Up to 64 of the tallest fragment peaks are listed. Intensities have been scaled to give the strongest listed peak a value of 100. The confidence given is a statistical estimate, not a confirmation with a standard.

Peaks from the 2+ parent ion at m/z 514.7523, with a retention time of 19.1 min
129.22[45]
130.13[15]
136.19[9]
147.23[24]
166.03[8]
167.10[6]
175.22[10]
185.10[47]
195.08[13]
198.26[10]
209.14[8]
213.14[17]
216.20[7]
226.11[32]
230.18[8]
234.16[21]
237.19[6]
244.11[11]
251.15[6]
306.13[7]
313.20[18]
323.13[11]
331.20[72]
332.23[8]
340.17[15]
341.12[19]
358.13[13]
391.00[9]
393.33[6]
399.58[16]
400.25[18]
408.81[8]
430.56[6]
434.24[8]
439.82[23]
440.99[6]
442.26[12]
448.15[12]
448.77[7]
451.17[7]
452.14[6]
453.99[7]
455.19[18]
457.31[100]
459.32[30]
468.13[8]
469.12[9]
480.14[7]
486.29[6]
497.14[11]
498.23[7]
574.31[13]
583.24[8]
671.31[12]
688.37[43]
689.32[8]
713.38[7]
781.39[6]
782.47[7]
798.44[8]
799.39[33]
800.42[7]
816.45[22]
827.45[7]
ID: QDPQNADLK [more likely than not]
Identified fragments: 129.22 -> y1-H2O, 147.23 -> y1, 216.20 -> a2, 226.11 -> b2-H2O, 244.11 -> b2, 313.20 -> a3, 323.13 -> b3-H2O, 341.12 -> b3, 358.13 -> y3-NH3, 393.33 -> y7++, 451.17 -> b4-H2O, 469.12 -> b4, 583.24 -> b5, 671.31 -> y6-NH3, 688.37 -> y6, 689.32 -> y6 isotope

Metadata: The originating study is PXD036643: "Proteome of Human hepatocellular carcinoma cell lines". Taxon: Homo sapiens. Proteomic profiling of nine commonly used hepatocellular carcinoma cell lines, with each cell line's digest fractionated by high-pH reversed-phase chromatography into six fractions and analysed by data-dependent LC-MS/MS. The aim is a proteome overview of the cell lines and a spectral library for DIA quantification. The runs here are the six fractions of one replicate of the HCCLM3 cell line. Experimental condition: run type: fraction series; strain: HCCLM3; material: cultured cells; health: hepatocellular carcinoma; medium: DMEM with 10% fetal bovine serum; extract: whole-cell lysate tryptic peptides, high-pH reversed-phase fractionated; fraction: 2. Proteolysis was carried out with trypsin. Fragment spectra were generated by HCD and measured on Q Exactive HF. Low-resolution MS/MS; allow 0.5 m/z on fragment masses.